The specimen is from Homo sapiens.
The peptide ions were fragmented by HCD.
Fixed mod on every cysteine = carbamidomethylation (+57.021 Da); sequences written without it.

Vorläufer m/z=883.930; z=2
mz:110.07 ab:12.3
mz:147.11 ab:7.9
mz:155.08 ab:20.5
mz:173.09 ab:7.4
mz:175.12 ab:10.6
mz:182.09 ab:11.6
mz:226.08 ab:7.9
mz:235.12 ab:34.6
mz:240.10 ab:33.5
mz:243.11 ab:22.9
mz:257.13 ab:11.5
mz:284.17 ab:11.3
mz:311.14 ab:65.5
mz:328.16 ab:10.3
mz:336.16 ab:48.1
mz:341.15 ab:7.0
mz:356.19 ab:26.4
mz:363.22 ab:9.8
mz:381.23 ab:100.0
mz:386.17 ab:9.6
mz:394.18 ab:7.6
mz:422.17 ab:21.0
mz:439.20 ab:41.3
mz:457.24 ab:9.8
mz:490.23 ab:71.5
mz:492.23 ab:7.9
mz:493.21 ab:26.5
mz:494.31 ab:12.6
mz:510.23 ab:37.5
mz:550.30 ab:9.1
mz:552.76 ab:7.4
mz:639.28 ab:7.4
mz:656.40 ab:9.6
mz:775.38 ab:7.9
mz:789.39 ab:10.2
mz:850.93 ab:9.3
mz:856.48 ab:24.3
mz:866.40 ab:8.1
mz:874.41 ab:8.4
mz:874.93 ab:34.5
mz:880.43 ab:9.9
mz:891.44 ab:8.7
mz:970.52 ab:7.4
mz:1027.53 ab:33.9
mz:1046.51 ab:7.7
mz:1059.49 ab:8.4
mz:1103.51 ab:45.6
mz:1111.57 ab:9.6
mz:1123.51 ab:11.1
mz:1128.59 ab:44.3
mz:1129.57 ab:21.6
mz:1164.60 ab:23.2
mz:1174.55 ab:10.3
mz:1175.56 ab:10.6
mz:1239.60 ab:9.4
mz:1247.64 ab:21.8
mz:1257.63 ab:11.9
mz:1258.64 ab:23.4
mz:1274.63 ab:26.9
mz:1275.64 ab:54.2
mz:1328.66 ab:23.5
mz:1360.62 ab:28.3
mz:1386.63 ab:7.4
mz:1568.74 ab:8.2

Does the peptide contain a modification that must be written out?
Yes, cyclisation to pyroglutamate on the N-terminus.

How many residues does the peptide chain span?
A total of 16 residues.

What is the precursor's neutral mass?
From (m/z − 1.00728) × 2 we get 1765.845 Da.

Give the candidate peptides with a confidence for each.
[-17.0265]-QAQQAETGNSFQLPHK (confidence 99%)

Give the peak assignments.
110.07,imm(H)
147.11,y1
155.08,a2
235.12,int. PH
257.13,int. QQ
284.17,y2
311.14,b3
328.16,int. AQQ
363.22,y3-H2O
381.23,y3
422.17,b4-NH3
439.20,b4
492.23,b5-H2O
493.21,b5-NH3
494.31,y4
510.23,b5
639.28,b6
874.93,parent-H2O++
970.52,y8
1027.53,y9
1111.57,y10-NH3
1128.59,y10
1257.63,y11
1328.66,y12
1386.63,b13

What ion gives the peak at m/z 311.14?
The peak at m/z 311.14 is the ion b3, which here means the first 3 residues (QAQ), charge 1+.

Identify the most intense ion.
mz=381.23; ion=y3; description=the last 3 residues (PHK), charge 1+

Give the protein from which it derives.
Insulin-like peptide INSL5 (INSL5, Q9Y5Q6), residues 55 to 70.

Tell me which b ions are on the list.
b3, b4, b5, b6 and b13.